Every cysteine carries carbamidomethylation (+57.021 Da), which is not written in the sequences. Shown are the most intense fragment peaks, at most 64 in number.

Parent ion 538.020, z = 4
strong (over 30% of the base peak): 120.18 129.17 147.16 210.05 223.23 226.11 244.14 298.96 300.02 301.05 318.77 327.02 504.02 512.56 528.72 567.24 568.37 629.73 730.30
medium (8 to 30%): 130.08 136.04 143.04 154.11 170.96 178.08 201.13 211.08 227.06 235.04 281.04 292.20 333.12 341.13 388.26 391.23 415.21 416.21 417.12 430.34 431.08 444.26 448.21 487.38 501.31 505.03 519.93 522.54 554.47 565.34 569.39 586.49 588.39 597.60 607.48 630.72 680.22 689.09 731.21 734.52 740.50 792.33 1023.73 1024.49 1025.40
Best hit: FKSGFPQVSM[Oxidation]FFTHTFPK (high)
Modified residues: oxidation on M10
Calculated monoisotopic mass: 2148.0503 Da
Intensity explained: 33%
Backbone bonds with an ion: 9 of 17
Taxon: Homo sapiens
Precursor neutral mass: 2148.051 Da
Order taken from the database: F1-F5, P6-Q7, T13-T15
Peaks accounted for:
- Imm-F, 120.18
- y1-H2O+, 129.17
- y1+, 147.16
- y2-H2O+, 226.11
- y2+, 244.14
- y3+, 391.23
- b10-H2O++, 554.47
- b5+, 567.24
- y9++, 586.49
- y10++, 629.73
- y6+, 730.30
- y6+ M+1, 731.21
- b7+, 792.33
- y8+, 1024.49

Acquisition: Species of origin: Homo sapiens. Experimental condition: material: cerebrospinal fluid; time: first demyelinating attack. Peptides were generated by digestion with trypsin. MS instrument: Orbitrap Fusion. Fragment masses are of low resolution, good to about 0.5 m/z.